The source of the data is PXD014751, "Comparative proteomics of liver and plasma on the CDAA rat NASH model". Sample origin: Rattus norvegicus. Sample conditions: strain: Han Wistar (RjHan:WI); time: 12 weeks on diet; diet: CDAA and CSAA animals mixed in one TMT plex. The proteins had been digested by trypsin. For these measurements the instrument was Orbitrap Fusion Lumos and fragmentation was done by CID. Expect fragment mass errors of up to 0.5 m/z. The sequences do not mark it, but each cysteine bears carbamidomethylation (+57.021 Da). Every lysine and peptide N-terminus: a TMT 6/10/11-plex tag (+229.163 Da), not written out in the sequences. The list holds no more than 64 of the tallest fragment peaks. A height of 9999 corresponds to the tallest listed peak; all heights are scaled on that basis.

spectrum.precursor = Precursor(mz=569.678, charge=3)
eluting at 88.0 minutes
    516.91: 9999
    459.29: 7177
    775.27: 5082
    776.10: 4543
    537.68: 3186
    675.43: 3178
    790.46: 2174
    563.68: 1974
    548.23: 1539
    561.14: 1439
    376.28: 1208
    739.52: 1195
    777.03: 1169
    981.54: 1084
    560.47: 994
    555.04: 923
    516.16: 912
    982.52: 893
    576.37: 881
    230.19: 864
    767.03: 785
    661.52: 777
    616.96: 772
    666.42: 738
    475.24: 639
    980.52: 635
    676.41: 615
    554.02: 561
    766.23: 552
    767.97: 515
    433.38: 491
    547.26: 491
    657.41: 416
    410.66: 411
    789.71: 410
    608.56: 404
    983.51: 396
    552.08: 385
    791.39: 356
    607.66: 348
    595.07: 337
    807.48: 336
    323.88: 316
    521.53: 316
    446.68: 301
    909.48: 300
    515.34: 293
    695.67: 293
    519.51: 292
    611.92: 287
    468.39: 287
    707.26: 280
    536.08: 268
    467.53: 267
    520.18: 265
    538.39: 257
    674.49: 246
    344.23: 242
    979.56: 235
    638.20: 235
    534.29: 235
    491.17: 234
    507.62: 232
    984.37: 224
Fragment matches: y1 (376.28) | y2 (475.24) | y3 (576.37) | y4 (675.43) | y5 (790.46) | b2 (674.49) | b4(2+) (459.29) | b5(2+) (516.91) | b7(2+) (616.96) | b8(2+) (666.42) | precursor-18(3+) (563.68) | y4 iso1 (676.41) | y5 iso1 (791.39)
Proposed peptide: SKQDDVTVK - 0.99
Monoisotopic mass: 1706.0183 Da; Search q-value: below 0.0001; Protein: Monocarboxylate transporter 2 (Slc16a7, Q63344); Position in protein: 464-472; Neutral mass: 1706.012 Da; Stretches of unproven order: S1-K2, Q3-D4